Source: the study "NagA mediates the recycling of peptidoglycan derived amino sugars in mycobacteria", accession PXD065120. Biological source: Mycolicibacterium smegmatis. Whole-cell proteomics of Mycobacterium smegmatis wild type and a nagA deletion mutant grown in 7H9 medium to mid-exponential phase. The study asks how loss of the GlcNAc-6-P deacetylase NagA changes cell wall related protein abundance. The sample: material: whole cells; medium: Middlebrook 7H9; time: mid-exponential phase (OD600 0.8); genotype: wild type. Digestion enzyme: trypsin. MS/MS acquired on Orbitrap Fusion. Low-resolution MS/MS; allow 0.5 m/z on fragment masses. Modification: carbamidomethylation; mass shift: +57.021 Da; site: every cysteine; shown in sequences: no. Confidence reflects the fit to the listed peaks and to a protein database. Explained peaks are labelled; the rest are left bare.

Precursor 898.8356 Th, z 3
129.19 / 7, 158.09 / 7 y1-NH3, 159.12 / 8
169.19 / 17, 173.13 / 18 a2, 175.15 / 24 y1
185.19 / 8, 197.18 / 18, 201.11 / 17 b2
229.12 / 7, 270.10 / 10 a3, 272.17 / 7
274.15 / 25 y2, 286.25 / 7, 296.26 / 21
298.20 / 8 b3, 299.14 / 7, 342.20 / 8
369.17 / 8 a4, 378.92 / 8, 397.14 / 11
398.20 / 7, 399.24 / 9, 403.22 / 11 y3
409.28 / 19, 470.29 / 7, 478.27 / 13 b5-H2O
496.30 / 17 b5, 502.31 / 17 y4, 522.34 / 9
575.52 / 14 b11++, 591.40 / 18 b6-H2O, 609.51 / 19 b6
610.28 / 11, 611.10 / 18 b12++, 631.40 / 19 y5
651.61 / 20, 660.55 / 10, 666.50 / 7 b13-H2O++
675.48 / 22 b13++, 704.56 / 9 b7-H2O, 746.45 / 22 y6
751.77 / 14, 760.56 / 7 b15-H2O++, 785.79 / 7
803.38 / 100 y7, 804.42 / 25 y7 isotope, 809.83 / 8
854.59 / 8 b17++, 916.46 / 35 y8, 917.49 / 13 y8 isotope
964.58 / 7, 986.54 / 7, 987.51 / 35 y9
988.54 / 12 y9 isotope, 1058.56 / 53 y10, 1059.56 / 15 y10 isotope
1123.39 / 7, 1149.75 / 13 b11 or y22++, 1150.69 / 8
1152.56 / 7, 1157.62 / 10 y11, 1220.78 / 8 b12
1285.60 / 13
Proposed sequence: SLPVVLIADKLAESTVAALGDEVEVR (prob. 99%)
Formula: C119H204N30O40 | Calculated mass: 2693.4851 Da | Matched intensity: 68% | Backbone bonds with an ion: 18 of 25 | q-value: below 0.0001 | Organism: Mycolicibacterium smegmatis | Order not fixed by the main ion series: S1-L2, I7-L11, S14-T15